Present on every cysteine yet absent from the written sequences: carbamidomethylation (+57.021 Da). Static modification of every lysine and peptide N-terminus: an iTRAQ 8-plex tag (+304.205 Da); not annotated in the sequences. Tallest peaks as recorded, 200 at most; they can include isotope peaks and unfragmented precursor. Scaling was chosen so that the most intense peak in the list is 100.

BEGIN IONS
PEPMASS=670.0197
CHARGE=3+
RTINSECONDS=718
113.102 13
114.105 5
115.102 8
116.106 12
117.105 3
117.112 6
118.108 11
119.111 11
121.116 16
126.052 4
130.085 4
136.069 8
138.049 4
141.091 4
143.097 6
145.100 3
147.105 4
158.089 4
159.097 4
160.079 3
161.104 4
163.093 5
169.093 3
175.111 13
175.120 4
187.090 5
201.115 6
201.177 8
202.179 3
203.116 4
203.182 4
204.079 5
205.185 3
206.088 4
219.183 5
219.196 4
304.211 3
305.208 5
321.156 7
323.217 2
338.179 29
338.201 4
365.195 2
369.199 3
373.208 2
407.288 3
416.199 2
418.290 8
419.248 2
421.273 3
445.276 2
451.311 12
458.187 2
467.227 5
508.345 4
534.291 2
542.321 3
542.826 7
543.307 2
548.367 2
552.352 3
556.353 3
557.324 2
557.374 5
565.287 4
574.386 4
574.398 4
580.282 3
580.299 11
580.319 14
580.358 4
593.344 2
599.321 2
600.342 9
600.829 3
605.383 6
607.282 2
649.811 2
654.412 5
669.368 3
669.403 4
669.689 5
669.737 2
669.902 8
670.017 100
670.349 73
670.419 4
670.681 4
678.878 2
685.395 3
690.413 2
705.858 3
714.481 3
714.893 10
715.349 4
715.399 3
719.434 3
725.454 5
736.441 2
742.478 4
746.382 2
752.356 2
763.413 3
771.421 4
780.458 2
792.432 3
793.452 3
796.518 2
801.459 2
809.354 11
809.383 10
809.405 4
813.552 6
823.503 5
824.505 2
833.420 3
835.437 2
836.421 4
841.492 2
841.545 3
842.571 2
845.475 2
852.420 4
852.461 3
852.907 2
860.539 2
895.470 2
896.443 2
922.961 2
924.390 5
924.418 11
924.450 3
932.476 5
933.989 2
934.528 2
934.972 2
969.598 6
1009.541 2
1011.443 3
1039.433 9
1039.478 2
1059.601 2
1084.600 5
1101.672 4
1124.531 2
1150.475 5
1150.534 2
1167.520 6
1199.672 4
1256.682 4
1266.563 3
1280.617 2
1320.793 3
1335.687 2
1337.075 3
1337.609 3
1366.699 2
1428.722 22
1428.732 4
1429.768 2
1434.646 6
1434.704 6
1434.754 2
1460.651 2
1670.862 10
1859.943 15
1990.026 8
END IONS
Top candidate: IRPAVQDDGGDIEYR
Match confidence: high, 99%
Calculated monoisotopic mass: 2007.0328 Da; Error: +2.2 ppm; Bond coverage: 13 of 14; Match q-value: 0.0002; Residues whose order the peaks leave open: G10-D11
Assigned peaks:
113.102: reporter ion
114.105: reporter ion
115.102: reporter ion
116.106: reporter ion
117.105: reporter ion
117.112: reporter ion
118.108: reporter ion
119.111: reporter ion
121.116: reporter ion
175.120: y1
321.156: y2-NH3
338.179: y2
418.290: b1
458.187: int. VQDD
467.227: y3
542.826: b7++
557.374: b2-NH3
574.398: b2
580.299: y4
600.342: b8++
654.412: b3-NH3
670.017: precursor+++
670.349: precursor+++ isotope
670.681: precursor+++ 2nd isotope
705.858: b11-H2O++
725.454: b4-NH3
742.478: b4
752.356: y6
771.421: b12++
809.383: y7
841.545: b5
924.418: y8
969.598: b6
1039.433: y9
1150.475: y10-NH3
1199.672: b8
1256.682: b9
1266.563: y11
1337.609: y12
1428.732: b11
1434.646: y13
1670.862: b13

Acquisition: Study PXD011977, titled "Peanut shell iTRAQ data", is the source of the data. Origin (species): Arachis hypogaea. Recorded for this sample: run type: fraction series; material: shell; extract: high-pH reversed-phase peptide fraction; itraq channels: mixed treatment conditions. Proteins were proteolysed with trypsin. Instrument | TripleTOF 5600.